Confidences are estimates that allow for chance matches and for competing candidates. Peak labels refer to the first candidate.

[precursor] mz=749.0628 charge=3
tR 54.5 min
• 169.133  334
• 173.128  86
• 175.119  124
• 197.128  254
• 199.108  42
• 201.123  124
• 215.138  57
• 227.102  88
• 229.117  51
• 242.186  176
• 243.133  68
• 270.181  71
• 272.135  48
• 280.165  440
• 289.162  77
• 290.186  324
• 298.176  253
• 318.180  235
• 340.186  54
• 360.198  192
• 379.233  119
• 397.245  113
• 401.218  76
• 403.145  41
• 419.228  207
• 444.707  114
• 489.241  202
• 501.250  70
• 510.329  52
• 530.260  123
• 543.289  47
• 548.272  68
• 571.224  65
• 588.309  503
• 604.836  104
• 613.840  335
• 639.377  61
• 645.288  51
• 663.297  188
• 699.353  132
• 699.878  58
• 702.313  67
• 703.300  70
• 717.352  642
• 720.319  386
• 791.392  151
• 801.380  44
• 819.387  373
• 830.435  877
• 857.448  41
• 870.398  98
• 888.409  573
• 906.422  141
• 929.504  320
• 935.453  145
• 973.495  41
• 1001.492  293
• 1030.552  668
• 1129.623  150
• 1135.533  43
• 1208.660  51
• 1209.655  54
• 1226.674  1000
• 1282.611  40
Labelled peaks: y1 175.119 | y2 289.162 | y3 360.198 | y4 489.241 | y5 588.309 | y6 717.352 | y7 830.435 | y8 929.504 | y9 1030.552 | y10 1129.623 | y11 1226.674 | y11(2+) 613.840 | b2 318.180 | b3 419.228 | b4 548.272 | b5 663.297 | b6 720.319 | b7 819.387 | b8 906.422 | y2-NH3 272.135 | y11-H2O 1208.660 | y11-NH3 1209.655 | y11-H2O(2+) 604.836 | b3-H2O 401.218 | b4-H2O 530.260 | b5-H2O 645.288 | b6-H2O 702.313 | b7-H2O 801.380 | b8-H2O 888.409 | b9-H2O 1001.492 | a2 290.186 | a7 791.392 | int(PV-CO) 169.133 | int(SI-CO) 173.128 | int(PV) 197.128 | int(SI) 201.123 | int(IE-CO) 215.138 | int(EV) 229.117 | int(IE) 243.133 | int(SIP-H2O) 280.165 | int(SIP) 298.176 | int(VSIP) 397.245 | int(TEDG) 403.145 | int(PVTVI) 510.329
Plausible peptides:
#1 (cam)-IFTEDGVSIPVTVIEVEANR - leaning, 70%

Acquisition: Sample conditions: method: data-dependent acquisition. Protease: trypsin. Fragmentation mode: HCD.